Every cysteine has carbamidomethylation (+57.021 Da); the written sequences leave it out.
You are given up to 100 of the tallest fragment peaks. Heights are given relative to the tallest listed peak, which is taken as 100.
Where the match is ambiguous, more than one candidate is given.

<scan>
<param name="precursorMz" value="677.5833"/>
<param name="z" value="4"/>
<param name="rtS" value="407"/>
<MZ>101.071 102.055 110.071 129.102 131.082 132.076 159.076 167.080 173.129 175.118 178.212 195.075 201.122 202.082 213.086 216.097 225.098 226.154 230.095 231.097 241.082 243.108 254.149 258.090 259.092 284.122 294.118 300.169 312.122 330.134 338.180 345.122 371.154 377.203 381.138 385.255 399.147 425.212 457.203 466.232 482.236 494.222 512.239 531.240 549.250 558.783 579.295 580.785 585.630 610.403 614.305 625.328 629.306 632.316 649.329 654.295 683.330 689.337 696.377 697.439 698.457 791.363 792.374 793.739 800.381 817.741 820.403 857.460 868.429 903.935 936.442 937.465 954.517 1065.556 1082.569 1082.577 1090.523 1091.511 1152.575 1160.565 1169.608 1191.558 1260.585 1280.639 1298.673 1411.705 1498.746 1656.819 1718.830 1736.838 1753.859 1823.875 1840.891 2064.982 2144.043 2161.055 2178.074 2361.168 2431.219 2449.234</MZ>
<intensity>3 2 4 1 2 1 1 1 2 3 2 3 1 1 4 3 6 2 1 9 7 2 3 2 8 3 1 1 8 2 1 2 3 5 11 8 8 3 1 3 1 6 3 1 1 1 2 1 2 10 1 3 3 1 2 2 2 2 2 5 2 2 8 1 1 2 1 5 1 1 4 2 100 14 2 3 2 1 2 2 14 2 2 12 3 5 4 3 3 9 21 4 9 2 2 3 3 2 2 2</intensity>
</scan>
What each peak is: y1 +R (175.118), y3 +PI (385.255), y5 +PK (610.403), y6 +S (697.439), y7 +C (857.460), y8 +P (954.517), y9 +Q (1082.577), y10 +S (1169.608), y11^2 +Q (649.329), y12 +N (1411.705), y13 +S (1498.746), y15 +GT (1656.819), y16 +P (1753.859), y17 +S (1840.891), y17^3 (614.305), y19 +SH (2064.982), y20 +L (2178.074), y23 +ASL (2449.234), b2 +EE (259.092), b3 +A (330.134), y9-17 (1065.556), y10-17 (1152.575), y11-17 (1280.639), y15-17^2 (820.403), y16-17 (1736.838), y16-18^2 (868.429), y17-17 (1823.875), y20-17 (2161.055), y22-17 (2361.168), y23-18 (2431.219), b2-18 (241.082), b3-18 (312.122), b4-18 (399.147), b5-18 (512.239), b8-18^2 (425.212), b9-18 (936.442), b11-18 (1090.523), b12-18 (1191.558), a1 (102.055), a2 (231.097), int AS-28 (131.082), int AS (159.076), int SL-28 (173.129), int SL (201.122), int SN (202.082), int QS (216.097), int SH (225.098), int PK (226.154), int PC-28 (230.095), int NQ (243.108), int PC (258.090), int LSH (338.180), int PCS (345.122), int PGTSN (457.203), immonium Q (101.071), immonium H (110.071)
Possible sequences:
1. EEASLLSHSPGTSNQSQPCSPKPIR (99%)
Formula: C112H183N35O41S; Share of listed intensity explained: 76%; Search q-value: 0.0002

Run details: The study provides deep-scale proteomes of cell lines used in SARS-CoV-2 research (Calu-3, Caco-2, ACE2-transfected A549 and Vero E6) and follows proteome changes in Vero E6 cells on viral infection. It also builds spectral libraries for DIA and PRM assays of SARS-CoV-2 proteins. Protease for the digest: trypsin. Acquired on Orbitrap Fusion Lumos.